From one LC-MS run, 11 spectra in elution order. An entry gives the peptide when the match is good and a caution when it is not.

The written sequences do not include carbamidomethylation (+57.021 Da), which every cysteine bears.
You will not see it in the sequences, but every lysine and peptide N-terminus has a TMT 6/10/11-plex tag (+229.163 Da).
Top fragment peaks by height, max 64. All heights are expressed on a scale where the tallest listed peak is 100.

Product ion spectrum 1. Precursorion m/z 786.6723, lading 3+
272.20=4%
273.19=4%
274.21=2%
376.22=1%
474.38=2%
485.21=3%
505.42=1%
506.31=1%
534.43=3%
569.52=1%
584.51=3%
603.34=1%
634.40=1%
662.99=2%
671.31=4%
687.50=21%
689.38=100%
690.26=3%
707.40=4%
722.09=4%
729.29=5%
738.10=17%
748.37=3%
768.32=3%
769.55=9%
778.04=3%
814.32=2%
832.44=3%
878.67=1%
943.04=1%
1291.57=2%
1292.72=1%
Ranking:
#1 EDEENTSAADHS[+79.9663]EEEK, probability 90%
From protein: Transcription factor E2-alpha (TCF3, P15923)
Organism: Homo sapiens
Precursor neutral mass: 2356.995 Da
Residues the ladder does not order: E1-D10, H11-E13, E14-K16
Peak labels: y3 (634.40), y6(2+) (534.43), b10 (1291.57), y5-H3PO4 (832.44), y6-H3PO4(2+) (485.21), b10 M+1 (1292.72)

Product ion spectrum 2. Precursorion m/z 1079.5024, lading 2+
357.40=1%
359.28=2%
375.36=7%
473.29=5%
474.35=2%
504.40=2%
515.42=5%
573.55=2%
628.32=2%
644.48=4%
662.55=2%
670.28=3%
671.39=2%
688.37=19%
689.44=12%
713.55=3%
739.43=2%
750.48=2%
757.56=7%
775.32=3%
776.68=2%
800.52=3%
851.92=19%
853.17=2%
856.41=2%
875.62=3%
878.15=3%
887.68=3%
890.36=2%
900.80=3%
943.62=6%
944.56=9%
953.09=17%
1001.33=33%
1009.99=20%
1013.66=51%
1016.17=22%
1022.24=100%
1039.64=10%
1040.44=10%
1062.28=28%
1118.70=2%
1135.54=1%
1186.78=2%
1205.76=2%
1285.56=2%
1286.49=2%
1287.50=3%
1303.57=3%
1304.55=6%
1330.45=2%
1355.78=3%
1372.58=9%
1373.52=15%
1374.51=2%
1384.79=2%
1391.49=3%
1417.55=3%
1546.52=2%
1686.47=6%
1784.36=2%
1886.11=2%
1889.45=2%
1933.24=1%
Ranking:
#1 ERESSANNSVS[+79.9663]PSESLR, probability 65%
#2 ERES[+79.9663]SANNSVSPSESLR, probability 15%
#3 ERESS[+79.9663]ANNSVSPSESLR, probability 5%
From protein: Transducin-like enhancer protein 3 (TLE3, Q04726)
Organism: Homo sapiens
Precursor neutral mass: 2156.990 Da
Peak labels, assuming the first: y3 (375.36), y4 (504.40), y6 (688.37), y16(2+) (900.80), b1 (359.28), b2 (515.42), b3 (644.48), b10 (1303.57), y7-H3PO4 (757.56), y8-H3PO4 (856.41), y9-H3PO4 (943.62), b4-H2O (713.55), b5-H2O (800.52), b11-H3PO4 (1372.58), b16-H3PO4 (1886.11)

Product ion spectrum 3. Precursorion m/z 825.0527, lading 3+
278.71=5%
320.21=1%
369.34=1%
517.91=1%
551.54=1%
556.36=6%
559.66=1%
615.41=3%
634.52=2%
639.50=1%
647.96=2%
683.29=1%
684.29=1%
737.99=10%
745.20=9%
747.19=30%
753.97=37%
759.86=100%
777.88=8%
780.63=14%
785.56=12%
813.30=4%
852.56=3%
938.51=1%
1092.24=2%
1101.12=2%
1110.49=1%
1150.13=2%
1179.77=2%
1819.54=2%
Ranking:
#1 QGSITS[+79.9663]PQANEQSVT[+79.9663]PQRR, probability 80%
#2 QGSIT[+79.9663]SPQANEQSVT[+79.9663]PQRR, probability 10%
#3 QGS[+79.9663]ITSPQANEQSVT[+79.9663]PQRR, probability 5%
From protein: Serine/arginine repetitive matrix protein 2 (SRRM2, Q9UQ35)
Organism: Homo sapiens
Precursor neutral mass: 2472.136 Da
Peak labels, assuming the first: y4 (556.36), y4(2+) (278.71), b4 (615.41), b9 (1179.77), b18(2+) (1150.13), y5-H3PO4 (639.50), b6-H3PO4 (785.56), b18-H3PO4(2+) (1101.12), y12(2+) or y13-H3PO4(2+) (747.19)

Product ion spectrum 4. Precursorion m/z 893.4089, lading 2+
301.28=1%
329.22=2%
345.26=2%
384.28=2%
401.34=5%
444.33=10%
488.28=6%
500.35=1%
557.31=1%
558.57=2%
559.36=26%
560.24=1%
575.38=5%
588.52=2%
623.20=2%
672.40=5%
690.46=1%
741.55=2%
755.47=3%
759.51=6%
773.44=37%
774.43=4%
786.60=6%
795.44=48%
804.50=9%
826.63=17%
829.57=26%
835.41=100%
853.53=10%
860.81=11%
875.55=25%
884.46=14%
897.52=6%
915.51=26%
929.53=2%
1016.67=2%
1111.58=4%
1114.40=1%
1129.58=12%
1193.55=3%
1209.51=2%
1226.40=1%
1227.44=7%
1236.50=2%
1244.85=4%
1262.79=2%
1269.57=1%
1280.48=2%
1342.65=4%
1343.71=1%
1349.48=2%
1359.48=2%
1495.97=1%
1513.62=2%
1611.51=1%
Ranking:
#1 VDDLSSS[+79.9663]PTSSPER, probability 65%
#2 VDDLSS[+79.9663]SPTSSPER, probability 30%
From protein: DDB1- and CUL4-associated factor 5 (DCAF5, Q96JK2)
Organism: Homo sapiens
Precursor neutral mass: 1784.803 Da
Peak labels, assuming the first: y3 (401.34), y4 (488.28), y5 (575.38), y7 (773.44), y11 (1227.44), y12 (1342.65), b2 (444.33), b3 (559.36), b4 (672.40), b5 (759.51), y7-H2O (755.47), y9-H3PO4 (929.53), y11-H3PO4 (1129.58), b6-NH3 (829.57), b7-H3PO4 (915.51), b9-H2O (1193.55), a1 (301.28), prec-H2O(2+) (884.46), b3 M+1 (560.24), y7 M+1 (774.43), y12 M+1 (1343.71)

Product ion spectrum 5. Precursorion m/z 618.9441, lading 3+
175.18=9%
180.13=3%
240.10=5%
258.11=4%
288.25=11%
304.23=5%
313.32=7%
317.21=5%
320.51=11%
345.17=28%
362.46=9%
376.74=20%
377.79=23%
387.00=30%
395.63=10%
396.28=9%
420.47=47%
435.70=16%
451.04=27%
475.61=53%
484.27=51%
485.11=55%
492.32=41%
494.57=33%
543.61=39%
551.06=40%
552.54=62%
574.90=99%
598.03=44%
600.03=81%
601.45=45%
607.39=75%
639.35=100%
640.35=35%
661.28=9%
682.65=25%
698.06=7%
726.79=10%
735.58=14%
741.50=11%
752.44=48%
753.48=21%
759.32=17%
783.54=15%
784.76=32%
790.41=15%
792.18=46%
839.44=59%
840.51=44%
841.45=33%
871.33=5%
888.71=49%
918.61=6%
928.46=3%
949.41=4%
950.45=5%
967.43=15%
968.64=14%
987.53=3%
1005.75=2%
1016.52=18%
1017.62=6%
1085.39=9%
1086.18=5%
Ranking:
#1 SSS[+79.9663]STEQSLM[+15.9949]M[+15.9949]GLR, probability 65%
#2 SS[+79.9663]SSTEQSLM[+15.9949]M[+15.9949]GLR, probability 20%
#3 SSSS[+79.9663]TEQSLM[+15.9949]M[+15.9949]GLR, probability 10%
From protein: Zinc finger protein 687 (ZNF687, Q8N1G0)
Organism: Homo sapiens
Precursor neutral mass: 1853.810 Da
Peak labels, assuming the first: y1 (175.18), y2 (288.25), y3 (345.17), y4 (492.32), y5 (639.35), y6 (752.44), y6(2+) (376.74), y7 (839.44), y7(2+) (420.47), y8 (967.43), y8(2+) (484.27), y12(2+) (726.79), b1 (317.21), b5 (759.32), b7 (1016.52), b8(2+) (552.54), b10(2+) (682.65), b12(2+) (784.76), y8-H2O (949.41), y8-NH3 (950.45), b6-H3PO4 (790.41), b6-NH3 (871.33), b7-H3PO4 (918.61), b12-H3PO4(2+) (735.58), b13-H3PO4(2+) (792.18), y5 M+1 (640.35), y6 M+1 (753.48), b7 M+1 (1017.62)

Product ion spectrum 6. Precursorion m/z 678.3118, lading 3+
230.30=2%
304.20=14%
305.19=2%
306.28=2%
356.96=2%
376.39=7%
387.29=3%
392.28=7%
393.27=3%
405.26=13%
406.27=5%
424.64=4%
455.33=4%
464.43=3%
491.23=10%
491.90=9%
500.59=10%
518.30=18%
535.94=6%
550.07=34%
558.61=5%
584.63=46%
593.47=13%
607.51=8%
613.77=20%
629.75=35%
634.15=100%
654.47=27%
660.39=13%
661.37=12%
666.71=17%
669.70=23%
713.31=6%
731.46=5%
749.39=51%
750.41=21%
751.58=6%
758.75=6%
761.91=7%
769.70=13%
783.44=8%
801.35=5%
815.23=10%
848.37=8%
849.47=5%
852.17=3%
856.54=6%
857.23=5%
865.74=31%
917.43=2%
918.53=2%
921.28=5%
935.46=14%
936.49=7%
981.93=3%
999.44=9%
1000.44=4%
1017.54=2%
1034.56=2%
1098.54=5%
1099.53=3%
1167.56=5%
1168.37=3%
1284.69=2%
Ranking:
#1 GSS[+79.9663]GNASEVSVACLTER, probability 50%
#2 GS[+79.9663]SGNASEVSVACLTER, probability 45%
From protein: Cytospin-A (SPECC1L, Q69YQ0)
Organism: Homo sapiens
Precursor neutral mass: 2031.914 Da
Peak labels, assuming the first: y2 (304.20), y3 (405.26), y4 (518.30), y6 (749.39), y7 (848.37), y8 (935.46), y9 (1034.56), b6 (783.44), b8 (999.44), b9 (1098.54), b9(2+) (550.07), b10(2+) (593.47), b11 (1284.69), b14(2+) (815.23), b15(2+) (865.74), y3-H2O (387.29), y5-H2O (660.39), y6-H2O (731.46), b8-H2O(2+) (491.23), b10-H2O (1167.56), b10-H2O(2+) (584.63), b11-H2O(2+) (634.15), b12-H3PO4(2+) (629.75), b15-H2O(2+) (856.54), b8(2+) or b9-H3PO4(2+) (500.59), y3 M+1 (406.27), y6 M+1 (750.41), y7 M+1 (849.47), y8 M+1 (936.49), b9 M+1 (1099.53), b10-H2O M+1 (1168.37)

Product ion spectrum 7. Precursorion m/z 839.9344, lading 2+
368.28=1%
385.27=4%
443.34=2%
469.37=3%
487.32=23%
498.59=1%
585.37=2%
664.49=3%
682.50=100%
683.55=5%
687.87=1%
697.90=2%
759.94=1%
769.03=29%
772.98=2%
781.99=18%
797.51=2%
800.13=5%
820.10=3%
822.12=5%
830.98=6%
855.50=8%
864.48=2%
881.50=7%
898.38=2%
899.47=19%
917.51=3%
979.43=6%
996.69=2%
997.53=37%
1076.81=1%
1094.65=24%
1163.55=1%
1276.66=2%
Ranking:
#1 STS[+79.9663]PVTDPSIPIR, probability 90%
#2 S[+79.9663]TSPVTDPSIPIR, probability 5%
From protein: ETS-related transcription factor Elf-4 (ELF4, Q99607)
Organism: Homo sapiens
Precursor neutral mass: 1677.854 Da
Residues the ladder does not order: S1-S3, P4-T6, P8-I10, P11-R13
Peak labels, assuming the first: y3 (385.27), y6 (682.50), y7 (797.51), y10 (1094.65), y8-NH3 (881.50), b3-H3PO4 (487.32), b6-H2O (864.48), b7-H3PO4 (899.47), b7-H2O (979.43), b8-H3PO4 (996.69), b10-H2O (1276.66), y9 or b7 (997.53), prec-H2O(2+) (830.98)

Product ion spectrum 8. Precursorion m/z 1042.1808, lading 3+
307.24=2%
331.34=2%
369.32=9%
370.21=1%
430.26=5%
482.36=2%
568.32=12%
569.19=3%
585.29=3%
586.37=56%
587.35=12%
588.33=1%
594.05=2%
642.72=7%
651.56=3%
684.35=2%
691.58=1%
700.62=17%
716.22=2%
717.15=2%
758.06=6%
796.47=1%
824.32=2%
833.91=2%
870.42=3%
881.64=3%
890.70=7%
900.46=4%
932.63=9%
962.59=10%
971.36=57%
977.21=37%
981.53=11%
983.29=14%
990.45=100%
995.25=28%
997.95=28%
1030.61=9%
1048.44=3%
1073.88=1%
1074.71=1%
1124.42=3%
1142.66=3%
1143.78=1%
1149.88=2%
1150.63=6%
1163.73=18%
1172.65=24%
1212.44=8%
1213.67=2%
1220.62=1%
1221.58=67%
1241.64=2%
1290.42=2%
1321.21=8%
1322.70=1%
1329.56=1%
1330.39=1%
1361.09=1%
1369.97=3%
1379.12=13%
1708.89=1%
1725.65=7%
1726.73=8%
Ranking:
#1 TVSS[+79.9663]PPTS[+79.9663]PRPGSAATVSASTSNIIPPR, probability 65%
#2 TVS[+79.9663]SPPTS[+79.9663]PRPGSAATVSASTSNIIPPR, probability 15%
Precursor neutral mass: 3123.521 Da
Peak labels, assuming the first: y3 (369.32), y11 (1142.66), y12 (1241.64), y20(2+) (990.45), y23(2+) (1172.65), y24(2+) (1221.58), y25(3+) (870.42), b1 (331.34), b2 (430.26), b4 (684.35), b10(2+) (700.62), b25(2+) (1379.12), y22-H3PO4(3+) (717.15), y23-H2O(2+) (1163.73), b4-H3PO4 (586.37), b7-H3PO4 (881.64), b8-H3PO4 (1048.44), b10-H3PO4(2+) (651.56), b17-H2O(2+) (983.29), y20-NH3(2+) or y20-H2O(2+) (981.53), y24-H2O(2+) or y24-NH3(2+) (1212.44), y3 M+1 (370.21), b4-H3PO4 M+1 (587.35), y11 M+1 (1143.78)

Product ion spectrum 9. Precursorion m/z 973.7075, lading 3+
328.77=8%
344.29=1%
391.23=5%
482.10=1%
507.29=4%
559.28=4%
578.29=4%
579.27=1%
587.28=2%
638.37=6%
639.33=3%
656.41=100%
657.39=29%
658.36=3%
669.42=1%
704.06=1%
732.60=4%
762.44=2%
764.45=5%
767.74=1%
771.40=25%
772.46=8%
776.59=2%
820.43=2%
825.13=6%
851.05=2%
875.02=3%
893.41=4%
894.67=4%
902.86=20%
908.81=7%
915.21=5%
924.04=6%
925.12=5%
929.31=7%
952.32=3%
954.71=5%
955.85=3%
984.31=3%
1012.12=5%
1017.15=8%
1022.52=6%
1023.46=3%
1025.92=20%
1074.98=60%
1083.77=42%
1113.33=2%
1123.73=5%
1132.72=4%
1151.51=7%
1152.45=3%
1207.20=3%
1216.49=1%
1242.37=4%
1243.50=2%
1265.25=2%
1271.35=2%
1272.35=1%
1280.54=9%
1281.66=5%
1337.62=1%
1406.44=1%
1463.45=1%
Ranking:
#1 NYAGEEEEEGS[+79.9663]GSS[+79.9663]EGFDPPATDR, probability 65%
#2 NYAGEEEEEGSGS[+79.9663]S[+79.9663]EGFDPPATDR, probability 20%
#3 NYAGEEEEEGS[+79.9663]GS[+79.9663]SEGFDPPATDR, probability 10%
From protein: Y-box-binding protein 3 (YBX3, P16989)
Organism: Homo sapiens
Precursor neutral mass: 2918.101 Da
Peak labels, assuming the first: y3 (391.23), y5 (559.28), y6 (656.41), y6(2+) (328.77), y7 (771.40), y15(2+) (820.43), b1 (344.29), b2 (507.29), b3 (578.29), b5 (764.45), b6 (893.41), b7 (1022.52), b8 (1151.51), b9 (1280.54), b10 (1337.62), b17(2+) (1074.98), y6-H2O (638.37), b15-H3PO4(2+) (924.04), b16-H3PO4(2+) (952.32), b17-H3PO4(2+) (1025.92), b18-H3PO4(2+) (1083.77), b3 M+1 (579.27), y6 M+1 (657.39), b7 M+1 (1023.46), b8 M+1 (1152.45), b9 M+1 (1281.66)

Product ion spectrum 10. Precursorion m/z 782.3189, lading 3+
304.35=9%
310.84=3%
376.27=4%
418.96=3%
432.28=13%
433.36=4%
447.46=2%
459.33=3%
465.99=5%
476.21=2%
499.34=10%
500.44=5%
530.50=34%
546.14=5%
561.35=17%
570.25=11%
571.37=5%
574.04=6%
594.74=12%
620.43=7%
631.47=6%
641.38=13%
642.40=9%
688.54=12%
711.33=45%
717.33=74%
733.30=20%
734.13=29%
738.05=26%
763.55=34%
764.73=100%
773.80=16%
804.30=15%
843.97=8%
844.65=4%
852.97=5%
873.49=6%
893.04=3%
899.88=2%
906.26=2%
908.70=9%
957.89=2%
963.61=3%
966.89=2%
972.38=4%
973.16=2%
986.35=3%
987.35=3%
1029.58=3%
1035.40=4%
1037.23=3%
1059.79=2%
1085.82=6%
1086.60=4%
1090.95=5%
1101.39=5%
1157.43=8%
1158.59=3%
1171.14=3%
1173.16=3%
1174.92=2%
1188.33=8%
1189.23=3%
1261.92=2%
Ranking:
#1 GLVAAYS[+79.9663]GESDS[+79.9663]EEEQER, probability 98%
From protein: RNA-binding protein 10 (RBM10, P98175)
Organism: Homo sapiens
Precursor neutral mass: 2343.935 Da
Residues the ladder does not order: G1-V3, S7-E9, E17-R18
Peak labels: y2 (304.35), y3 (432.28), y4 (561.35), y7 (986.35), y8 (1101.39), y9 (1188.33), y9(2+) (594.74), y13(2+) (852.97), b3 (499.34), b4 (570.25), b5 (641.38), b6 (804.30), b9 (1157.43), b12(2+) (763.55), b14(2+) (893.04), b7-H3PO4 (873.49), b9-H3PO4(2+) (530.50), b10-H3PO4(2+) (574.04), b11-H3PO4(2+) (631.47), b15-H3PO4(2+) (908.70), b16-H3PO4(2+) (972.38), y3 M+1 (433.36), b4 M+1 (571.37), b9 M+1 (1158.59), y9 M+1 (1189.23)

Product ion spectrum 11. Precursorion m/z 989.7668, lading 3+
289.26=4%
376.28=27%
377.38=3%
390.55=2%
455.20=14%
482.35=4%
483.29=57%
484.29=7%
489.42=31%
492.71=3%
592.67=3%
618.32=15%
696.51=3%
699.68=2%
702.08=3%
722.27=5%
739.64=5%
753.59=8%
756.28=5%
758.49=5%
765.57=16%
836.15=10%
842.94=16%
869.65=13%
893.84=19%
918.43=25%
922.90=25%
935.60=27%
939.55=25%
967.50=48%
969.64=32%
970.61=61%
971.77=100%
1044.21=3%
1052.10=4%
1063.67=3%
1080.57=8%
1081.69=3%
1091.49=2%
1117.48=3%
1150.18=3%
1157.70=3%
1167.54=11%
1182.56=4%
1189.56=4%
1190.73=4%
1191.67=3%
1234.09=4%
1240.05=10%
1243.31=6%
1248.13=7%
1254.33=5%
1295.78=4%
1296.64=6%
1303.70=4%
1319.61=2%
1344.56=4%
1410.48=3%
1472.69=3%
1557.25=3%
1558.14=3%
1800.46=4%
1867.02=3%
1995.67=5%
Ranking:
#1 GPVPGDLS[+79.9663]QTS[+79.9663]EDQSLSDFEISNR, probability 55%
#2 GPVPGDLS[+79.9663]QT[+79.9663]SEDQSLSDFEISNR, probability 20%
#3 GPVPGDLSQT[+79.9663]S[+79.9663]EDQSLSDFEISNR, probability 20%
From protein: Sorting nexin-29 (SNX29, Q8TEQ0)
Organism: Homo sapiens
Precursor neutral mass: 2966.279 Da
Peak labels, assuming the first: y2 (289.26), y3 (376.28), y4 (489.42), y5 (618.32), y6 (765.57), y8 (967.50), y9 (1080.57), y10 (1167.54), y11 (1295.78), y17(2+) (1052.10), y21(2+) (1243.31), b3 (483.29), b20(2+) (1240.05), b21(2+) (1296.64), y9-NH3 (1063.67), y21-H2O(2+) (1234.09), b15-H2O(2+) (935.60), a3 (455.20), y3 M+1 (377.38), y9 M+1 (1081.69)

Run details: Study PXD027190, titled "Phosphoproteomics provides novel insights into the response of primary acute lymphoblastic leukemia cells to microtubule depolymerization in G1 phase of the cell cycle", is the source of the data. The material is from Homo sapiens. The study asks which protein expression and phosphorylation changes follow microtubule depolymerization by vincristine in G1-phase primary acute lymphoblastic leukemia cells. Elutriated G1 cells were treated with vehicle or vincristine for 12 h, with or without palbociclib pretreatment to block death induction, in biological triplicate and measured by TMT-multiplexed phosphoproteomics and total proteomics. Recorded for this sample: strain: ALL-5 primary acute lymphoblastic leukemia cells; material: cells (G1 phase, elutriated); health: acute lymphoblastic leukemia; medium: Iscove's Modified Dulbecco's Medium with supplements; extract: phosphopeptide enriched (TiO2 and Fe-NTA). Digestion enzyme: trypsin. The mass spectrometer was Orbitrap Fusion Lumos. Fragment masses are of low resolution, good to about 0.5 m/z.